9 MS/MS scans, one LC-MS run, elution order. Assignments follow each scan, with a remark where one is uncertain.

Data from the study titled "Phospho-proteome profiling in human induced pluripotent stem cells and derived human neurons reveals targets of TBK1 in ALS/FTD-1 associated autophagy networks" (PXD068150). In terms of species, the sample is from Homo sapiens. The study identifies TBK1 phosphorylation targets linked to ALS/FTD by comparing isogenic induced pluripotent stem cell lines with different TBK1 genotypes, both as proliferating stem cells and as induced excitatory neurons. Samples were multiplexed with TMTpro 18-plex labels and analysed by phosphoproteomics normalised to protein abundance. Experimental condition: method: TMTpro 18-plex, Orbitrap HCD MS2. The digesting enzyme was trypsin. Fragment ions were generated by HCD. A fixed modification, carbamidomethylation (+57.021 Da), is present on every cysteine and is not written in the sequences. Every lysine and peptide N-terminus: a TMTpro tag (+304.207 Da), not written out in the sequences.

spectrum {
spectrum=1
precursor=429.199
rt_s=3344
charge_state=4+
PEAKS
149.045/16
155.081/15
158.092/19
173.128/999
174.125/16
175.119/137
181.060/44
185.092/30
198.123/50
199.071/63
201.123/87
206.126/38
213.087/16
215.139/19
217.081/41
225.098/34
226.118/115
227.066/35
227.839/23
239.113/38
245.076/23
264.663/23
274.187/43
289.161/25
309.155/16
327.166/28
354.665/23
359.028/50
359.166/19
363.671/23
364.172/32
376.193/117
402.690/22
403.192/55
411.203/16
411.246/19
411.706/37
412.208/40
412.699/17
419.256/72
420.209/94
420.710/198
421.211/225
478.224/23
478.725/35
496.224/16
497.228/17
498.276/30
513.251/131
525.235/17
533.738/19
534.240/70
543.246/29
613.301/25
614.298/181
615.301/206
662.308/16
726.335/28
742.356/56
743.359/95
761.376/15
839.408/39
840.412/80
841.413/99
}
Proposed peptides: {"NHEGDEDDSHVR": "probable"}
Matched peaks:
158.092  y1-NH3
175.119  y1
206.126  y3(2+)
274.187  y2
411.246  y3
419.256  b1
498.276  y4
613.301  y5

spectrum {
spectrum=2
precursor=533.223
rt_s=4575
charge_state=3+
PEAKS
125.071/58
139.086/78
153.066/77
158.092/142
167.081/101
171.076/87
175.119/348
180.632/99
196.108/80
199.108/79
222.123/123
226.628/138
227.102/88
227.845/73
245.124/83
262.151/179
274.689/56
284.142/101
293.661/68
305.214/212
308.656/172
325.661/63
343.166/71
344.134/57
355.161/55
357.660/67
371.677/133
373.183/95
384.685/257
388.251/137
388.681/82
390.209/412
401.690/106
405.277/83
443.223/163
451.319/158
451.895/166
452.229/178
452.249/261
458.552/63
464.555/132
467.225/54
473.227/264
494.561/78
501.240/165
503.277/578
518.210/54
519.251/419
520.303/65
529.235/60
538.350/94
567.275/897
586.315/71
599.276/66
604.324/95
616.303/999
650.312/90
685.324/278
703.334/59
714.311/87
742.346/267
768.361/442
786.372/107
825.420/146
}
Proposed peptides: {"M(+15.99)DM(+15.99)TS(+79.97)PEQSR": "probable", "M(+15.99)DM(+15.99)T(+79.97)SPEQSR": "outside chance"}
The site of the modification is ambiguous.
Matched peaks (top candidate):
158.092  y1-NH3
175.119  y1
199.108  internal PE-CO
227.102  internal PE
245.124  y2-NH3
262.151  y2
305.214  intact tag
308.656  y5(2+)
343.166  y6-H3PO4(2+)
355.161  internal PEQ
373.183  y3-NH3
390.209  y3
452.249  b1
501.240  y4-H2O
503.277  b2-CH4SO
519.251  y4
567.275  b2
599.276  y5-NH3
616.303  y5
650.312  b3-CH4SO
685.324  y6-H3PO4
714.311  b3
786.372  y7-H3PO4

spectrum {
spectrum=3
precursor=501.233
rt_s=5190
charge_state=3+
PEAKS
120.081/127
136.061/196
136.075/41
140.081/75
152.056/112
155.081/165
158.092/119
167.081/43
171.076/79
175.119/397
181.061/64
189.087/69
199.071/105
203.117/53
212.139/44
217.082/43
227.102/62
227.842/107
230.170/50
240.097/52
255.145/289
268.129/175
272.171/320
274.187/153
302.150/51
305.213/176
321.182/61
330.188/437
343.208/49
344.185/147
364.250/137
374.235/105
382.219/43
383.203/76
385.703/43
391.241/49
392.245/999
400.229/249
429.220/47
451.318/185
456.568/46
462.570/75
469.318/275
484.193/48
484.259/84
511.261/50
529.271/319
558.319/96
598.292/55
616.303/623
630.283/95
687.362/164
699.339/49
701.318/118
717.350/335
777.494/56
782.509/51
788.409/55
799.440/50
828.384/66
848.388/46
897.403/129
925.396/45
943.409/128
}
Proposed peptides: {"SPS(+79.97)ETSEQPR": "probable"}
Matched peaks:
158.092  y1-NH3
171.076  internal TS-H2O
175.119  y1
189.087  internal TS
199.071  internal SE-H2O
217.082  internal SE
255.145  y2-NH3
272.171  y2
305.213  intact tag
364.250  a1
382.219  y3-H2O
383.203  y3-NH3
392.245  b1
400.229  y3
511.261  y4-H2O
529.271  y4
558.319  b3-H3PO4
598.292  y5-H2O
616.303  y5
687.362  b4-H3PO4
699.339  y6-H2O
717.350  y6
788.409  b5-H3PO4
828.384  y7-H2O

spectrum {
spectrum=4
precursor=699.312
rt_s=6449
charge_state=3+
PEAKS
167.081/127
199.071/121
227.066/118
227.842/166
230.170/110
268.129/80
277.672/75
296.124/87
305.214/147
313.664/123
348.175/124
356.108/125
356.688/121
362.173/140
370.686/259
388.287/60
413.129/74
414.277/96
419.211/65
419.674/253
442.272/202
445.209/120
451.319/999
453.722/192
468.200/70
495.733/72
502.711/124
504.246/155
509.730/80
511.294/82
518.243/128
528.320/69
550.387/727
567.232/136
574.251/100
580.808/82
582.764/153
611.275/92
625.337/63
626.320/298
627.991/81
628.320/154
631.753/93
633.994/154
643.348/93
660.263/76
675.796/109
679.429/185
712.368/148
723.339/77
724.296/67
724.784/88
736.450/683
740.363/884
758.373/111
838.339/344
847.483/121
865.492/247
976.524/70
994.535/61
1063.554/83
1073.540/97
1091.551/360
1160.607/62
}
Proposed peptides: {"HS(+79.97)DNPS(+79.97)EEGEVK": "secure"}
Matched peaks:
305.214  intact tag
313.664  b3-H3PO4(2+)
370.686  b4-H3PO4(2+)
414.277  a1
419.211  b5-H3PO4(2+)
419.674  b4(2+)
442.272  b1
451.319  y1
468.200  b5(2+)
502.711  b6-H3PO4(2+)
511.294  b2-H3PO4
550.387  y2
567.232  b7-H3PO4(2+)
580.808  y8-H3PO4(2+)
626.320  b3-H3PO4
631.753  b8-H3PO4(2+)
660.263  b9-H3PO4(2+)
679.429  y3
724.296  b3
724.784  b10-H3PO4(2+)
736.450  y4
740.363  b4-H3PO4
838.339  b4
847.483  y5-H2O
865.492  y5
976.524  y6-H2O
994.535  y6
1063.554  y7-H3PO4
1160.607  y8-H3PO4

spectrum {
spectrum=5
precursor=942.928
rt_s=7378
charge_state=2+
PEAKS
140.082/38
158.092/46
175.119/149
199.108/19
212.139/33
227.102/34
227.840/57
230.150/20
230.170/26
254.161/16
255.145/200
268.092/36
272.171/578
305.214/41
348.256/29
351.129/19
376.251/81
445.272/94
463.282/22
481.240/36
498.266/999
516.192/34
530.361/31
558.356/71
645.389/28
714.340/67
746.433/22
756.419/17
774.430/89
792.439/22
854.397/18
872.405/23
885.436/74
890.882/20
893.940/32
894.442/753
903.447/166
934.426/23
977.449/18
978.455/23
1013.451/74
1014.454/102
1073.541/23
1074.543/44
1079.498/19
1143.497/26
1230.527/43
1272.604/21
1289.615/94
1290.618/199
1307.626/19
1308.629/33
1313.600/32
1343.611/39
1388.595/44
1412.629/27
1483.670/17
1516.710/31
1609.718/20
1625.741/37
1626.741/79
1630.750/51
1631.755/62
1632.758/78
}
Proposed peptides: {"ASIS(+79.97)EPSDTDPEPR": "favoured", "AS(+79.97)ISEPSDTDPEPR": "outside chance"}
The site of the modification is ambiguous.
Matched peaks (top candidate):
158.092  y1-NH3
175.119  y1
199.108  internal EP-CO
227.102  internal EP
254.161  y2-H2O
255.145  y2-NH3
272.171  y2
305.214  intact tag
348.256  a1
376.251  b1
445.272  b2-H2O
463.282  b2
481.240  y4-NH3
498.266  y4
516.192  internal PSDTD
558.356  b3-H2O
645.389  b4-H3PO4
714.340  y6
774.430  b5-H3PO4
854.397  b5-H2O
872.405  b5
893.940  parent-H3PO4(2+)
1013.451  y9
1073.541  b8-H3PO4
1289.615  b10-H3PO4

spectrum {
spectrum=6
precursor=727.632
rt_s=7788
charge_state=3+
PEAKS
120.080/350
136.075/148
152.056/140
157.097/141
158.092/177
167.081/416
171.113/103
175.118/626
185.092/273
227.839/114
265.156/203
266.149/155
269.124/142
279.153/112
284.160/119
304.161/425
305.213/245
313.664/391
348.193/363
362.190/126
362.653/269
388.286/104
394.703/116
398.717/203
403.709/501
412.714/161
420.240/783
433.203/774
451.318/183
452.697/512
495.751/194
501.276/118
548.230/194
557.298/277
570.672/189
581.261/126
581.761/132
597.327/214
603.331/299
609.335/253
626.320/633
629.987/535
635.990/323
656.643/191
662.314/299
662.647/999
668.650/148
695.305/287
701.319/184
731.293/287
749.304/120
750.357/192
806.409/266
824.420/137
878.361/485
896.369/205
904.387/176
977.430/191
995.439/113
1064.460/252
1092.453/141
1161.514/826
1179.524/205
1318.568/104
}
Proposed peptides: {"DHS(+79.97)PTPSVFNS(+79.97)DEER": "uncertain", "DHS(+79.97)PTPS(+79.97)VFNSDEER": "uncertain"}
The site of the modification is ambiguous.
Matched peaks (top candidate):
120.080  imm F
157.097  internal PS-CO
158.092  y1-NH3
167.081  internal PS-H2O
175.118  y1
185.092  internal PS
266.149  internal PSV-H2O
279.153  b2(2+)
284.160  internal PSV
304.161  y2
305.213  intact tag
313.664  b3-H3PO4(2+)
362.190  b4-H3PO4(2+)
362.653  b3(2+)
412.714  b5-H3PO4(2+)
420.240  b1
433.203  y3
452.697  b5-H2O(2+)
548.230  y4
557.298  b2
581.261  y10-H3PO4(2+)
581.761  y10-H3PO4(2+) isotope
626.320  b3-H3PO4
731.293  y6-H3PO4
824.420  b5-H3PO4
878.361  y7-H3PO4
904.387  b5-H2O
977.430  y8-H3PO4
1064.460  y9-H3PO4
1161.514  y10-H3PO4

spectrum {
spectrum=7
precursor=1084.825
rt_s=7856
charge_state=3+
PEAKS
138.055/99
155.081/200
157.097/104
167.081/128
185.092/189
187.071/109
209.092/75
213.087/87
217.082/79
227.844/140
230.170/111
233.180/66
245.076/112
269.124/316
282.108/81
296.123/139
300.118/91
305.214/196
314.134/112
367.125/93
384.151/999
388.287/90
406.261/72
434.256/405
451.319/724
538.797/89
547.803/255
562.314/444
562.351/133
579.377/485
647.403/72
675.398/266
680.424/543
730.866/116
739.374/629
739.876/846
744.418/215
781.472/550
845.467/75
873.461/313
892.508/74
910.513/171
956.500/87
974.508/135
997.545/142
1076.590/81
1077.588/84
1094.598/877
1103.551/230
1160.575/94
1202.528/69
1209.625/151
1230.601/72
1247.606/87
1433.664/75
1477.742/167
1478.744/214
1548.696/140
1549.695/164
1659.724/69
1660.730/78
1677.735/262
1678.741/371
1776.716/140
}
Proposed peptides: {"EQLS(+79.97)ETEGSGEDEPGNDPSETTQK": "probable", "EQLSET(+79.97)EGSGEDEPGNDPSETTQK": "outside chance"}
The site of the modification is ambiguous.
Matched peaks (top candidate):
155.081  internal PG
157.097  internal PS-CO
167.081  internal PS-H2O
185.092  internal PS
187.071  internal EG
213.087  internal DP
217.082  internal SE
245.076  internal ED
269.124  internal PGN
282.108  internal DPS-H2O
296.123  internal PSE-H2O
300.118  internal DPS
305.214  intact tag
314.134  internal PSE
384.151  internal PGND
406.261  a1
434.256  b1
451.319  y1
538.797  y7-H2O(2+)
547.803  y7(2+)
562.314  b2
562.351  y2-NH3
579.377  y2
647.403  a3
675.398  b3
680.424  y3
730.866  y11-NH3(2+)
739.374  y11(2+)
739.876  y11(2+) isotope
744.418  b4-H3PO4
781.472  y4
873.461  b5-H3PO4
892.508  y5-H2O
910.513  y5
974.508  b6-H3PO4
997.545  y6
1076.590  y7-H2O
1077.588  y7-H2O isotope
1094.598  y7
1103.551  b7-H3PO4
1160.575  b8-H3PO4
1209.625  y8
1247.606  b9-H3PO4
1433.664  b11-H3PO4
1477.742  y11
1478.744  y11 isotope
1548.696  b12-H3PO4
1549.695  b12-H3PO4 isotope
1677.735  b13-H3PO4
1678.741  b13-H3PO4 isotope

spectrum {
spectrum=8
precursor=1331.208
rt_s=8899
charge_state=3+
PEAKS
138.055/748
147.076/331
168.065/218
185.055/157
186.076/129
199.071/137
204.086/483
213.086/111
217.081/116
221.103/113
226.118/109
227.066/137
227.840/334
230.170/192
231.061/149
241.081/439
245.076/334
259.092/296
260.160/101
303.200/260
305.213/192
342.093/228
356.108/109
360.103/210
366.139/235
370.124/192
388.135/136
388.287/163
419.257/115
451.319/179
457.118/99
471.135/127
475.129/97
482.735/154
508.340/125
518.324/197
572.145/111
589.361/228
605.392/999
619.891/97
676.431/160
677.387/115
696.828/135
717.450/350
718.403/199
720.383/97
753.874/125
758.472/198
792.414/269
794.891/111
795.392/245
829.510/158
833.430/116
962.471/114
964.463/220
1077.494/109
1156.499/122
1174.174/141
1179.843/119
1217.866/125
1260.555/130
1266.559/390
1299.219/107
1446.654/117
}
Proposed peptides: {"TRDDGDEEGLLT(+79.97)HSEEELEHS(+79.97)QDTDADDGALQ": "outside chance", "TRDDGDEEGLLT(+79.97)HSEEELEHSQDT(+79.97)DADDGALQ": "outside chance", "TRDDGDEEGLLT(+79.97)HS(+79.97)EEELEHSQDTDADDGALQ": "outside chance"}
The site of the modification is ambiguous.
Matched peaks (top candidate):
147.076  y1
260.160  y2
305.213  intact tag
482.735  b6(2+)
677.387  b3
696.828  b10(2+)
792.414  b4
794.891  b12-H3PO4(2+)
964.463  b6

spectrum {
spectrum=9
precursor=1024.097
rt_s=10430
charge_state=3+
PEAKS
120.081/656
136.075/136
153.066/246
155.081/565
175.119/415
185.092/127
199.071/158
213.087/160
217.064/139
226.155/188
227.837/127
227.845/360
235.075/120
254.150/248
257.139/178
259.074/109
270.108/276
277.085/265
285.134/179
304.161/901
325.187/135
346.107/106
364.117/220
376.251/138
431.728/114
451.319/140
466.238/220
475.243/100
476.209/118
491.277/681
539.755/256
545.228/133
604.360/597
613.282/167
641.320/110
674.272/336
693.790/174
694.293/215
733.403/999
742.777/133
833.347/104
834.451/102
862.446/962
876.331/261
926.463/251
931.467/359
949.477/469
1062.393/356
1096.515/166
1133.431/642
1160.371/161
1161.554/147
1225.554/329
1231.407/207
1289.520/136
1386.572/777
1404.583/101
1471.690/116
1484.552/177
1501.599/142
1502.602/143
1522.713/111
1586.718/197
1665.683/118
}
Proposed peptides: {"ADLEESM(+15.99)EFVDPGVAGESDES(+79.97)GDER": "secure"}
Matched peaks:
120.081  imm F
155.081  internal PG
175.119  y1
185.092  internal DP-CO
213.087  internal DP
217.064  internal SM(+15.99)-H2O
235.075  internal SM(+15.99)
254.150  internal PGV
259.074  internal M(+15.99)E-H2O
270.108  internal DPG
277.085  internal M(+15.99)E
304.161  y2
325.187  internal PGVA
346.107  internal ESM(+15.99)-H2O
364.117  internal ESM(+15.99)
376.251  b1
476.209  y4
491.277  b2
545.228  y5-H3PO4
604.360  b3
674.272  y6-H3PO4
693.790  y14-H3PO4(2+)
694.293  y14-H3PO4(2+) isotope
733.403  b4
742.777  y14(2+)
834.451  a5
862.446  b5
876.331  y8-H3PO4
931.467  b6-H2O
949.477  b6
1062.393  y10-H3PO4
1096.515  b7
1133.431  y11-H3PO4
1160.371  y10
1161.554  b8-CH4SO
1225.554  b8
1231.407  y11
1289.520  y13-H3PO4
1386.572  y14-H3PO4
1471.690  b10
1484.552  y14
1501.599  y15-H3PO4
1502.602  y15-H3PO4 isotope
1522.713  b11-CH4SO
1586.718  b11